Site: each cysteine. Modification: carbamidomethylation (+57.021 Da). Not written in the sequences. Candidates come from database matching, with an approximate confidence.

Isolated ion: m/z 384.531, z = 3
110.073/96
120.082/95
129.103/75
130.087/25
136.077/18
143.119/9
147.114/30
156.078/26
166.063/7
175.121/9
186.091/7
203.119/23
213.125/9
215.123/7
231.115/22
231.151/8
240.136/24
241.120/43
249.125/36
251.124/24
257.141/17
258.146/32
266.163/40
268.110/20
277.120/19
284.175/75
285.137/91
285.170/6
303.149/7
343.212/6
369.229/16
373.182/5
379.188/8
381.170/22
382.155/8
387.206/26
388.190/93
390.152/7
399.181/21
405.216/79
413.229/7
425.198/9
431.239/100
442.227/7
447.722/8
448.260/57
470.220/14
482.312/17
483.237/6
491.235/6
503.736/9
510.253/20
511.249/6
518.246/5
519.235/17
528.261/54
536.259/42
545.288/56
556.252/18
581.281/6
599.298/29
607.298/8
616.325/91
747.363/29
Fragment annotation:
147.114  y_1 +K
284.175  y_2 +H
431.239  y_3 +F
545.288  y_4 +N
616.325  y_5 +A
747.363  y_6 +M
447.722  y_7^2 +F
258.146  b_2 +KE
405.216  b_3 +F
536.259  b_4 +M
607.298  b_5 +A
129.103  y_1-H2O
130.087  y_1-NH3
266.163  y_2-H2O
528.261  y_4-NH3
599.298  y_5-NH3
503.736  y_8-NH3^2
240.136  b_2-H2O
241.120  b_2-NH3
387.206  b_3-H2O
388.190  b_3-NH3
518.246  b_4-H2O
519.235  b_4-NH3
186.091  internal AN
249.125  internal EF-CO
257.141  internal FH-CO
277.120  internal EF
285.137  internal FH
399.181  internal NFH
470.220  internal ANFH
110.073  imm H
120.082  imm F
Top candidate: KEFMANFHK [secure, 99%]
Formula: C53H78N14O13S | Intensity explained: 76% | Bonds covered: 7 of 8 | Protein: Beta-1,4-galactosyltransferase 4 (B4GALT4, O60513) | Organism: Homo sapiens | Neutral mass: 1150.571 Da

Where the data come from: Origin (species): Homo sapiens. The fragmentation method was HCD.